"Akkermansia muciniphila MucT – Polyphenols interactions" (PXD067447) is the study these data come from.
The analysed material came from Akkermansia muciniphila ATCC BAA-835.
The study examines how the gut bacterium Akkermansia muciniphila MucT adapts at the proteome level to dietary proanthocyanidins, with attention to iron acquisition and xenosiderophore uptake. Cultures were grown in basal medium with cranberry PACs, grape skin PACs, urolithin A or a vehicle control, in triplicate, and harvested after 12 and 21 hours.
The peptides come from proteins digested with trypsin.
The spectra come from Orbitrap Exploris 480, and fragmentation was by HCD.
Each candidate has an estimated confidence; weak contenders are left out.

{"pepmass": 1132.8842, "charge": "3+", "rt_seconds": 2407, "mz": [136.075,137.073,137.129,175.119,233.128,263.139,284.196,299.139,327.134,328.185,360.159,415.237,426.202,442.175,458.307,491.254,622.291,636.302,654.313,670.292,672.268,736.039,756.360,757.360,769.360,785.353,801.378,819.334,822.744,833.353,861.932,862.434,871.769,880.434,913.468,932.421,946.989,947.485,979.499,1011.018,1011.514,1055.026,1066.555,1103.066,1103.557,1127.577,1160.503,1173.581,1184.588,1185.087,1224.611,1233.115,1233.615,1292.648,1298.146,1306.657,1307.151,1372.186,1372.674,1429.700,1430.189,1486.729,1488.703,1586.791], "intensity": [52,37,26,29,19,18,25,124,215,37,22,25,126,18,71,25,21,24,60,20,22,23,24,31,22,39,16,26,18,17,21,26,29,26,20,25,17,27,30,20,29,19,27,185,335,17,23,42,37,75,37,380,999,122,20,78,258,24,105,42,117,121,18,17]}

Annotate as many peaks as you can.
175.119 [y1+ +R] | 458.307 [y4+ +IVA] | 1066.555 [y10+] | 1292.648 [y12+ +PE] | 1429.700 [y13+ +H] | 1486.729 [y14+ +G] | 861.932 [y16++ +HV] | 946.989 [y18++ +GL] | 1011.018 [y20++ +GA] | 1103.066 [y22++ +PS] | 1184.588 [y23++ +Y] | 1233.115 [y24++ +P] | 1306.657 [y25++ +F] | 1372.186 [y26++ +M] | 327.134 [b2+ +YY] | 426.202 [b3+ +V] | 654.313 [b5+ +LD] | 785.353 [b6+ +M] | 932.421 [b7+ +F] | 1224.611 [y24-NH3++] | 1298.146 [y25-NH3++] | 636.302 [b5-H2O+] | 299.139 [a2+] | 757.360 [a6+] | 263.139 [internal YV] | 284.196 [internal IVA] | 328.185 [internal VLD] | 360.159 [internal LDM] | 491.254 [internal YVLD] | 136.075 [imm Y] | 862.434 [y16++ isotope] | 947.485 [y18++ isotope] | 1011.514 [y20++ isotope] | 1185.087 [y23++ isotope] | 1233.615 [y24++ isotope]

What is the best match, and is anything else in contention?
YYVLDMFPYPSGAGLHVGHPEGYTATDIVAR - firm, 99%

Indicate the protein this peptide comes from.
Leucine--tRNA ligase (leuS, B2UM29), residues 44 to 74.

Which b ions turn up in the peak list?
b2, b3, b5, b6 and b7.

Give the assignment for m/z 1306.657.
Ion y25++ is the peak at m/z 1306.657: the last 25 residues (FPYPSGAGLHVGHPEGYTATDIVAR), charge 2+.